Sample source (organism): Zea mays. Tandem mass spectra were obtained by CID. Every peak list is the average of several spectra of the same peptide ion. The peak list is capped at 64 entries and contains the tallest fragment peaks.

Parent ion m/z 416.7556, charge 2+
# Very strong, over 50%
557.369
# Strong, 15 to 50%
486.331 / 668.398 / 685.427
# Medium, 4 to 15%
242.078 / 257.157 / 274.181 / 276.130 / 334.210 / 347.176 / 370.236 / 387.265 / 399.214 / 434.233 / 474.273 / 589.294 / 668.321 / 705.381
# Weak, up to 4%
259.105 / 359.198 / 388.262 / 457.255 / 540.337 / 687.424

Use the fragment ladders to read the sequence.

Precursor: m/z 416.7556; charge: 2+; neutral mass: 831.497 Da.

y ions: C-terminus first, starting mass water plus a proton (19.018):
y2 274.181: +255.163 = maybe R + V; order not shown
y3 387.265: +113.084 = L/I
y4 486.331: +99.066 = V
y5 557.369: +71.038 = A
y6 685.427: +128.058 = Q
End of the y ladder to MH+: 147.08 = F

So far the sequence reads FQAVL(255.163 Da), with masses in place of the unread parts. L stands for leucine or isoleucine, which have the same mass.

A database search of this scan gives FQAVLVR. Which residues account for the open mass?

VR weighs 255.170, for the gap of 255.163.
The whole peptide comes to 831.497 Da, against 831.497 measured.

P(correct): 99%
Ion assignments: 257.16: y2-NH3, 259.11: b2-NH3, 274.18: y2, 276.13: b2, 370.24: y3-NH3, 387.27: y3, 388.26: y3 13C, 486.33: y4, 540.34: y5-NH3, 557.37: y5, 668.40: y6-NH3, 685.43: y6